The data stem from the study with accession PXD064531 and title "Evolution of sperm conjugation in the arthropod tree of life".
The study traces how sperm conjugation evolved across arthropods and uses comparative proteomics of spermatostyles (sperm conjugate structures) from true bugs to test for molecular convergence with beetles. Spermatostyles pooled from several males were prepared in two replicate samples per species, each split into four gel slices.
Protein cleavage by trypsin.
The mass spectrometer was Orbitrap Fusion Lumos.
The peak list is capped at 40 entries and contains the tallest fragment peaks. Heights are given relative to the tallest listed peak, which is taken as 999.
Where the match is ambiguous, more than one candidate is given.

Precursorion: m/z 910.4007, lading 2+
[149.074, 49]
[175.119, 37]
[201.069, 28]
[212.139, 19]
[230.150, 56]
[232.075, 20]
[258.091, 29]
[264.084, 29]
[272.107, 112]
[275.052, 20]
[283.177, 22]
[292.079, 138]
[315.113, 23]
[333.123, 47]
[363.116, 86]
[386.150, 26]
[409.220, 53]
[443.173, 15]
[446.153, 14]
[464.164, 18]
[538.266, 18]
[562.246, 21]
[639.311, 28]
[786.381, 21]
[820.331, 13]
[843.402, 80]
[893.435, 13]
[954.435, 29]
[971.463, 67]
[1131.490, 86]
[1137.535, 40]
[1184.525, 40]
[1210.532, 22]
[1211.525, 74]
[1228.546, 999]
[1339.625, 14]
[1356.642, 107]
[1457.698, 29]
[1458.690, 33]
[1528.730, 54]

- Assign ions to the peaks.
  y1	175.12
y3	409.22
y4	538.27
y5	639.31
y6	786.38
y7	843.40
y8	971.46
y9	1131.49
y10	1228.55
y11	1356.64
y12	1457.70
y13	1528.73
b2	292.08
b3	363.12
b4	464.16
y8-NH3	954.44
y10-H2O	1210.53
y10-NH3	1211.53
y11-NH3	1339.63
b4-H2O	446.15
a2	264.08
int(TK-H2O)	212.14
int(TK)	230.15
int(C[+57.0215]A)	232.08
int(PC[+57.0215])	258.09
int(C[+57.0215]AT-H2O)	315.11
int(C[+57.0215]AT)	333.12
int(PC[+57.0215]Q)	386.15
int(PC[+57.0215]QG)	443.17
y12 M+1	1458.69

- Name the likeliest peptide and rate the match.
  #1 MC[+57.0215]ATKPC[+57.0215]QGFTESFR, 99%